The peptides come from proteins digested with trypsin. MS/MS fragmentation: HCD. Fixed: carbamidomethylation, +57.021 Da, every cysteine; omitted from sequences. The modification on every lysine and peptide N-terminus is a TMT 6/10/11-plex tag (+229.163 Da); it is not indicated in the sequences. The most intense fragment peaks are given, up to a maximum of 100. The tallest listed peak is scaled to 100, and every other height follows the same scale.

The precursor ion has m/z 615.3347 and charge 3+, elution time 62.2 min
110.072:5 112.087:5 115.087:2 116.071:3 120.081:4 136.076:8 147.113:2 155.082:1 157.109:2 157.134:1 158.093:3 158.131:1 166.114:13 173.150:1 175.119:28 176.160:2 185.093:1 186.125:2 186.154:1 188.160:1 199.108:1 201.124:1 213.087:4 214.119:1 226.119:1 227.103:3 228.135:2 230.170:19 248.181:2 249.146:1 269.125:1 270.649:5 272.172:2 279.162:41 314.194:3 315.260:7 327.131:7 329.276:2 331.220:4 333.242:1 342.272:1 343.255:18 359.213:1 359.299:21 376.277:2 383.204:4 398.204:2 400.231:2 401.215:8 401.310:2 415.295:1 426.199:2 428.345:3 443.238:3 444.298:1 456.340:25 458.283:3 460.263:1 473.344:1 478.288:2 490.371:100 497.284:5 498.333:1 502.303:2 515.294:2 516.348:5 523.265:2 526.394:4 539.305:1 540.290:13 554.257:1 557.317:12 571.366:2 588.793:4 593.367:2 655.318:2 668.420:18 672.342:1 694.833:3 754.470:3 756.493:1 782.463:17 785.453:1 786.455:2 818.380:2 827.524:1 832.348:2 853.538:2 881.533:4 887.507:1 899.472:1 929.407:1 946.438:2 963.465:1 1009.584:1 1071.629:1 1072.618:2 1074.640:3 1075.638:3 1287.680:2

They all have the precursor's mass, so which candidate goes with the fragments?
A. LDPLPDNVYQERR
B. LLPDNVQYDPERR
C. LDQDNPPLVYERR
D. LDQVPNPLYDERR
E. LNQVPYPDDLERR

Option B: LLPDNVQYDPERR.

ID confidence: high
Peaks accounted for: y(1) at 175.119, y(2) at 331.220, y(2)++ at 166.114, y(3) at 460.263, y(4) at 557.317, y(4)++ at 279.162, y(5) at 672.342, y(7) at 963.465, y(9)++ at 588.793, y(11)++ at 694.833, b(1) at 343.255, b(2) at 456.340, b(4) at 668.420, b(5) at 782.463, b(6) at 881.533, b(7) at 1009.584, b(9) at 1287.680, y(1)-H2O at 157.109, y(1)-NH3 at 158.093, y(2)-NH3 at 314.194, y(3)-NH3 at 443.238, y(4)-H2O at 539.305, y(4)-NH3 at 540.290, y(4)-NH3++ at 270.649, y(5)-NH3 at 655.318, y(6)-NH3 at 818.380, y(7)-NH3 at 946.438, a(1) at 315.260, a(2) at 428.345, a(5) at 754.470, a(6) at 853.538, int. PD-CO at 185.093, int. NV-CO at 186.125, int. PE-CO at 199.108, int. PD at 213.087, int. NV at 214.119, int. PE at 227.103, int. VQ at 228.135, int. PDN at 327.131, int. PER at 383.204, int. PDNV at 426.199, int. PDNVQ at 554.257, immonium R-NH3 at 112.087, immonium Y at 136.076, intact tag at 230.170